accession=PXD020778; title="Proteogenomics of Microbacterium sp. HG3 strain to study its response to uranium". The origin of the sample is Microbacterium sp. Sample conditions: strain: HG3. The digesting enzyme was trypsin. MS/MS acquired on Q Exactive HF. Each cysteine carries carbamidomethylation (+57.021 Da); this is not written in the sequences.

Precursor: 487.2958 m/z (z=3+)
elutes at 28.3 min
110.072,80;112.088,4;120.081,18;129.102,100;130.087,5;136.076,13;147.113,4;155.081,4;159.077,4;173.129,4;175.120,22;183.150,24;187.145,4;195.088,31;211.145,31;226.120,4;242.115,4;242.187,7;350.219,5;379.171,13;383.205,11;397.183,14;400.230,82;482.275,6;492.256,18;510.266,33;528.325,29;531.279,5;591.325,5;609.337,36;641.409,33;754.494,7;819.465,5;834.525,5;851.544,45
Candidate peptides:
#1 HGTTIVPLIKPGAR | 99%
Mods: none
Formula: C66H114N20O17
Monoisotopic mass: 1458.8671 Da
Precursor error: -1.0 ppm
Matched intensity: 78%
Cleavages seen: 9 of 13
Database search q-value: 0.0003
Neutral mass: 1458.866 Da
Order not shown by the fragments: H1-G2, P11-A13
Interpreted peaks:
mz,ion
110.072,imm(H)
112.088,imm(R-NH3)
155.081,internal PG
159.077,internal GT
175.120,y1
183.150,internal PL-CO
195.088,b2
211.145,internal PL
226.120,internal PGA
242.187,internal IK
379.171,b4-H2O
383.205,y4-NH3
397.183,b4
400.230,y4
482.275,a5
492.256,b5-H2O
510.266,b5
528.325,y5
591.325,b6-H2O
609.337,b6
641.409,y6
754.494,y7
819.465,b8
834.525,y8-NH3
851.544,y8